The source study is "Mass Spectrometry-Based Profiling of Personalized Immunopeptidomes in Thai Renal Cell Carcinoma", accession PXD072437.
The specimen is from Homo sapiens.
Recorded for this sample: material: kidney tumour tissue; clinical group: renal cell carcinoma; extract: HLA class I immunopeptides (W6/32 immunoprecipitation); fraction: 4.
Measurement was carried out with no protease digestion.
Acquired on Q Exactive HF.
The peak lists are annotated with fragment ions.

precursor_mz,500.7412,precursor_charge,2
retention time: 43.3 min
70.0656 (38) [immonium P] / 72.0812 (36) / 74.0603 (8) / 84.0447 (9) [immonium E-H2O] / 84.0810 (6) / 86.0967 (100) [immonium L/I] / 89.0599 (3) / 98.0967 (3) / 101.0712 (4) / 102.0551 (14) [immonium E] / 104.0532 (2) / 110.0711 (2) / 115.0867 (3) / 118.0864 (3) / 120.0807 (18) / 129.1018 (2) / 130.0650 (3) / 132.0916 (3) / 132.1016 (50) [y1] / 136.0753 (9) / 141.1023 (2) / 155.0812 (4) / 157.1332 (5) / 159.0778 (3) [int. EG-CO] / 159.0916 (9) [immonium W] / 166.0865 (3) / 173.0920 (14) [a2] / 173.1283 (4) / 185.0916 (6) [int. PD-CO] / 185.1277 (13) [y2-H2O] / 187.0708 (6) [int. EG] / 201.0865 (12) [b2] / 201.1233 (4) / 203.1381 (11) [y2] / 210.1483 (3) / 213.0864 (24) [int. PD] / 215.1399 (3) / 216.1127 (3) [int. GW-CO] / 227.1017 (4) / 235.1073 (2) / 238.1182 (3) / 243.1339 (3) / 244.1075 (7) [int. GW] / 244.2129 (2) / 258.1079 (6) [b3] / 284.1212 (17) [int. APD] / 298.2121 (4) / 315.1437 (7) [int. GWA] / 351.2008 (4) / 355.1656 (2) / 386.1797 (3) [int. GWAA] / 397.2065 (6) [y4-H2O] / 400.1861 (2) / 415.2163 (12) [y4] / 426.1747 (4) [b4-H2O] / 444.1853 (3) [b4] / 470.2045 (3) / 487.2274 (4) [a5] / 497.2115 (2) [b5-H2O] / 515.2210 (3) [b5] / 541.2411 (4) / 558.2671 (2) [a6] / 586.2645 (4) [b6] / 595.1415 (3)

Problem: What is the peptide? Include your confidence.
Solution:
1. AEGWAAPDAL (secure, 99%)

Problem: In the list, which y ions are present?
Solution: y1, y2 and y4.

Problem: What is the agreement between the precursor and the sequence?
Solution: Theoretical m/z = 500.7404, thus error = +1.7 ppm.

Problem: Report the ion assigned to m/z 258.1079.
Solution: m/z 258.1079 is assigned as b3, that is, the first 3 residues (AEG), charge 1+.